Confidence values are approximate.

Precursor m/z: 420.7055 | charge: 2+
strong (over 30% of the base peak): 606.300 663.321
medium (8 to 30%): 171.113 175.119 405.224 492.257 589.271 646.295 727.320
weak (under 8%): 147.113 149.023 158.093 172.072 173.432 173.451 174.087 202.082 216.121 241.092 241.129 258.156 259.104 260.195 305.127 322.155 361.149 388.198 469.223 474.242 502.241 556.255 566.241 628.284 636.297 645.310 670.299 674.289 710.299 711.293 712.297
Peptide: LGNSFM(+15.99)R
Estimated probability: 99%
Mass error: +0.6 ppm | Explained intensity: 72% | Protein: DNA gyrase subunit B (gyrB, Q18C89) | Position in protein: 340-346 | Measured neutral mass: 839.396 Da | Residues the ladder does not order: none
Fragment matches: {"y(1)": 175.119, "y(2)": 322.155, "y(3)": 469.223, "y(4)": 556.255, "y(5)": 670.299, "y(6)": 727.320, "b(2)": 171.113, "y(1)-NH3": 158.093, "y(2)-CH4SO": 258.156, "y(2)-NH3": 305.127, "y(3)-CH4SO": 405.224, "y(4)-CH4SO": 492.257, "y(5)-CH4SO": 606.300, "y(6)-CH4SO": 663.321, "y(6)-NH3": 710.299, "internal GNS-H2O": 241.092, "internal GNS": 259.104}

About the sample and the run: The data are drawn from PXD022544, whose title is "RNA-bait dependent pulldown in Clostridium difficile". The specimen is from Clostridioides difficile 630. Recorded for this sample: strain: 630; material: cell lysate; extract: RNA-bait pull-down eluate (streptavidin beads). Enzyme: trypsin. Note that the data were acquired on Orbitrap Fusion with HCD fragmentation.